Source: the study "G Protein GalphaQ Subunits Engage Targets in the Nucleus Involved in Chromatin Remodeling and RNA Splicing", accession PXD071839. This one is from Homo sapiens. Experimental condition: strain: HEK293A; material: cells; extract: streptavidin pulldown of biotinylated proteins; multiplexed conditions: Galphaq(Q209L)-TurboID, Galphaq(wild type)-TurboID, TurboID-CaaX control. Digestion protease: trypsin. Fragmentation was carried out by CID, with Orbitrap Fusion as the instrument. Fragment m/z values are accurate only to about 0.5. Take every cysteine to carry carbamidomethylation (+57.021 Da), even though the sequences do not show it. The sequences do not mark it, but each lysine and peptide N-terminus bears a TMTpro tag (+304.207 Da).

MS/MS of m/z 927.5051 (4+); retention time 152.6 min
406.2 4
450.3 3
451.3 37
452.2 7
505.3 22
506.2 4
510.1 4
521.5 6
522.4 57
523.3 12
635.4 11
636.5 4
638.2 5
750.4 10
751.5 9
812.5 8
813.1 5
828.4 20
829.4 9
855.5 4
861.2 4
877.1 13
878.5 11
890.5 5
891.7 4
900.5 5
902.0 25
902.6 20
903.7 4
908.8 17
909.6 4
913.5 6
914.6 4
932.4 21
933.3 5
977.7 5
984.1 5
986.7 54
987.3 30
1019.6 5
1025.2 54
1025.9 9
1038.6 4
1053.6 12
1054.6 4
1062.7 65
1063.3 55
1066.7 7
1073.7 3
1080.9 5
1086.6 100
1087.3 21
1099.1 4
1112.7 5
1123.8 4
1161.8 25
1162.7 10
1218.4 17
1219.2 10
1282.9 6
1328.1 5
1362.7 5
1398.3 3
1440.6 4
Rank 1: TVPPEPGAPVDFQLLTQQVIQCAYDIAK, probability 90%
PTMs: only the fixed ones | Explained intensity: 31% | From protein: ARF GTPase-activating protein GIT1 (GIT1, Q9Y2X7) | Residues whose order the peaks leave open: P3-E5, P6-A8, P9-F12, Q13-L14, L15-T16, Q17-V19, Q21-A23
Ion assignments: 406.2 b1, 451.3 y1, 452.2 y1 iso1, 505.3 b2, 506.2 b2 iso1, 522.4 y2, 523.3 y2 iso1, 635.4 y3, 636.5 y3 iso1, 750.4 y4, 828.4 b5, 829.4 b5 iso1, 877.1 b14²⁺, 913.5 y5, 914.6 y5 iso1, 984.1 b16²⁺, 1053.6 b8, 1054.6 b8 iso1, 1099.1 y16²⁺, 1161.8 b19²⁺, 1218.4 b20²⁺